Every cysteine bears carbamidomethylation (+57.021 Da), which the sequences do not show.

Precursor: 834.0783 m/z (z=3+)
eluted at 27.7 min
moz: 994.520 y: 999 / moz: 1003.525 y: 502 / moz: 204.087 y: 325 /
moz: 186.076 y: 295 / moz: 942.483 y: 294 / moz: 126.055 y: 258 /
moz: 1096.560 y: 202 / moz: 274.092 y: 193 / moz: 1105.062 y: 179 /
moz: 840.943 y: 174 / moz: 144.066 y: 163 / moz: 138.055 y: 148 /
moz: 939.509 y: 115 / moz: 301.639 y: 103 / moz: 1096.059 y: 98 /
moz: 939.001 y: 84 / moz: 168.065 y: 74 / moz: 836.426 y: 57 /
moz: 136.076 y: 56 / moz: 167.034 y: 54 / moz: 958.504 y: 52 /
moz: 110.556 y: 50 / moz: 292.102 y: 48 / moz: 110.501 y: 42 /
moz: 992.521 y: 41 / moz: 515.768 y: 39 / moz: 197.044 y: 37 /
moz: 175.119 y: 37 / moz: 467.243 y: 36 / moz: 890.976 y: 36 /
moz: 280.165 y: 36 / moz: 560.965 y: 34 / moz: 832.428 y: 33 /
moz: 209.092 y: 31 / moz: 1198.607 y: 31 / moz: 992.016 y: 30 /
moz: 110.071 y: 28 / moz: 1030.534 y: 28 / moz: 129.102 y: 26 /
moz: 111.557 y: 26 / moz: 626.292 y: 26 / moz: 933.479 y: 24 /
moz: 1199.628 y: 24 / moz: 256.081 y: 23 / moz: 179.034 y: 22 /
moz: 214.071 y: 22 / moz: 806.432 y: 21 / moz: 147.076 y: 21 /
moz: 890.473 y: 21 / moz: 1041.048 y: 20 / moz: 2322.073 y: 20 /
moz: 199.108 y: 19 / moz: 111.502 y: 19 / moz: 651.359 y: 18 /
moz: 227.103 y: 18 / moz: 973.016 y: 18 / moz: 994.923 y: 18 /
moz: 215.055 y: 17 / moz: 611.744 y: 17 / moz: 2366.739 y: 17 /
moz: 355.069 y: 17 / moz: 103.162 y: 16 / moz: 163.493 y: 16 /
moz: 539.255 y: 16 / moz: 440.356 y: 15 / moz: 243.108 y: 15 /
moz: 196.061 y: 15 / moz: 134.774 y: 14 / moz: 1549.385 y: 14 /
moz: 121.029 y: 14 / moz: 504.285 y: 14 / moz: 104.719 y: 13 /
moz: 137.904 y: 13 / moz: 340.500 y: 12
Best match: EPVPTQRPAPPPISGGSYR and O-linked sugar of composition HexNAc1NeuAc1 (+494.175 Da), position not fixed by the fragments
Probability correct: 0.90
Other contenders: none close
Measured neutral mass: 2499.213 Da
Peaks accounted for: Y immonium = 136.076 | ox HexNAc fragment = 138.055 | ox HexNAc fragment = 144.066 | ox HexNAc-2H2O = 168.065 | y1 = 175.119 | ox HexNAc-H2O = 186.076 | a2 = 199.108 | ox HexNAc = 204.087 | b2-H2O = 209.092 | b2 = 227.103 | ox NeuAc-H2O = 274.092 | ox NeuAc = 292.102 | y9(2+) = 467.243 | y10(2+) = 515.768 | y5 = 539.255 | y16(3+) = 560.965 | y6 = 626.292 | internal-PTQRPA = 651.359 | y16-NH3(2+) = 832.428 | y8 = 836.426 | y16(2+) = 840.943 | y17(2+) = 890.473 | y17(2+) 13C = 890.976 | y9 = 933.479 | y18(2+) = 939.001 | y18(2+) 13C = 939.509 | b9-H2O = 958.504 | Y0(2+) = 1003.525 | y10 = 1030.534 | Y1(2+) = 1105.062 | y12 = 1198.607

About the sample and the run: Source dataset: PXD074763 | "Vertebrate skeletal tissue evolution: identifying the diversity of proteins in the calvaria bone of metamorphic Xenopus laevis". The origin of the sample is Xenopus laevis. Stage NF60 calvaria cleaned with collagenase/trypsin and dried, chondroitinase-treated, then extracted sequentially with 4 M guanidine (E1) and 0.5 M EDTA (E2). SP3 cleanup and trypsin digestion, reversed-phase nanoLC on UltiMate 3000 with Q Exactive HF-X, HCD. Conditions of this sample: material: calvaria bone (frontoparietal); time: stage NF60 (metamorphic tadpole). Enzyme used for proteolysis: trypsin. Spectra were acquired by HCD fragmentation; the instrument was Q Exactive HF-X.